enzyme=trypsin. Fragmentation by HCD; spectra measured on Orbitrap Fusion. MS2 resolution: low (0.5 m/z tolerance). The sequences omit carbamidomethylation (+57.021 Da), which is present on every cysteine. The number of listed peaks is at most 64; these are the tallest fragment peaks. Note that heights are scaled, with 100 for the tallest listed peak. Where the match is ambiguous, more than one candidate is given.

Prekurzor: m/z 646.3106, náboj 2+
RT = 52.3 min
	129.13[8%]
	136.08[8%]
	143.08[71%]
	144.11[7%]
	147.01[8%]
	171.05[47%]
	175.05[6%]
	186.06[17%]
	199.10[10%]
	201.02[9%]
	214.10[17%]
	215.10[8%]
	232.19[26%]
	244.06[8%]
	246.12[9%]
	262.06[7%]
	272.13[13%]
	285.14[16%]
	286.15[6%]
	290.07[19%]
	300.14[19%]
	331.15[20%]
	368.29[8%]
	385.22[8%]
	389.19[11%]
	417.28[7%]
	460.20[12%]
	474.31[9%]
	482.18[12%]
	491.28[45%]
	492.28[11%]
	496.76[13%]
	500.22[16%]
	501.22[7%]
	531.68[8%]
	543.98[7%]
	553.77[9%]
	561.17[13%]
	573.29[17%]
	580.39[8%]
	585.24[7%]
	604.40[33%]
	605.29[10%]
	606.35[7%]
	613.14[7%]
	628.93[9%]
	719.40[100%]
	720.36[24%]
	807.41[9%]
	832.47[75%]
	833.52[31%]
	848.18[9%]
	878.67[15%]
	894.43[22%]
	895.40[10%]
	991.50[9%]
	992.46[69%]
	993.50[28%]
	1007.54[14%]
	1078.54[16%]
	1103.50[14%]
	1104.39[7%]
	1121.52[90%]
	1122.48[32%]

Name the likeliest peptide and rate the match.
AVECLDLCVGR
Estimated probability: 99%

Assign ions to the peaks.
143.08: a2
171.05: b2
175.05: y1
214.10: y2-H2O
232.19: y2
272.13: a3
300.14: b3
331.15: y3
460.20: b4
474.31: y4-NH3
491.28: y4
492.28: y4 isotope
496.76: y8++
573.29: b5
604.40: y5
605.29: y5 isotope
719.40: y6
720.36: y6 isotope
832.47: y7
833.52: y7 isotope
992.46: y8
993.50: y8 isotope
1103.50: y9-H2O
1104.39: y9-H2O isotope
1121.52: y9
1122.48: y9 isotope

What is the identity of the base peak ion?
m/z 719.40 = y6; the last 6 residues (DLCVGR), charge 1+.

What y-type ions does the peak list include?
y1, y2, y3, y4, y5, y6, y7, y8 and y9.

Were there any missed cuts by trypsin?
No missed sites.